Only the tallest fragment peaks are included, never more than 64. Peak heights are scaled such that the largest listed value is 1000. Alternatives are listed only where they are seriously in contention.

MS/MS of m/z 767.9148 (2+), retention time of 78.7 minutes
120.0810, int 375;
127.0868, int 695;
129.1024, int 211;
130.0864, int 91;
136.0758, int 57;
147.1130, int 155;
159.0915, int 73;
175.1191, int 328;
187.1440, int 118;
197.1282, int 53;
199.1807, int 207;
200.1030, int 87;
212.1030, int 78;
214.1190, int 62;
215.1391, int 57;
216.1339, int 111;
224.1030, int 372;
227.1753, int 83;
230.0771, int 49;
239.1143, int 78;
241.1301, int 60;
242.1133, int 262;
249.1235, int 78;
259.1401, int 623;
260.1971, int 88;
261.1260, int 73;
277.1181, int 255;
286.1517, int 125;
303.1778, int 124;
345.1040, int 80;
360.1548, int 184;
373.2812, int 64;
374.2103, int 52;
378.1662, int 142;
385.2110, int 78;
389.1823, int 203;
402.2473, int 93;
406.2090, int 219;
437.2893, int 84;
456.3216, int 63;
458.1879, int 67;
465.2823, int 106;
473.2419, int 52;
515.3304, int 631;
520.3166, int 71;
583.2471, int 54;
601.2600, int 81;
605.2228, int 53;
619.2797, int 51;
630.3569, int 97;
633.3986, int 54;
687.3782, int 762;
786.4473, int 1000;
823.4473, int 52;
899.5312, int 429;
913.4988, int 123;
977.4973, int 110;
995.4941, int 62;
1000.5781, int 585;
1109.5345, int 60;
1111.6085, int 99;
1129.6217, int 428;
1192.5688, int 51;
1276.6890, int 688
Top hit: SK[+43.0058]FETIVGDLVQR, probability 0.85
Modifications: carbamylation on K2 | Explained intensity: 67% | Species: Salpingoeca rosetta | Measured neutral mass: 1533.815 Da
Assignments:
- F immonium, 120.0810
- y1, 175.1191
- internal-TI-28, 187.1440
- internal-TI-18, 197.1282
- internal-TI, 215.1391
- b2-18, 241.1301
- b2-17, 242.1133
- internal-FE-28, 249.1235
- b2, 259.1401
- internal-FE, 277.1181
- y2-17, 286.1517
- y2, 303.1778
- internal-FET-18, 360.1548
- internal-FET, 378.1662
- y7-17^2, 385.2110
- b3-17, 389.1823
- y3, 402.2473
- b3, 406.2090
- y4, 515.3304
- y5, 630.3569
- y6, 687.3782
- y7, 786.4473
- y8, 899.5312
- y9, 1000.5781
- y10-18, 1111.6085
- y10, 1129.6217
- y11, 1276.6890

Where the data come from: Proteolysis: trypsin.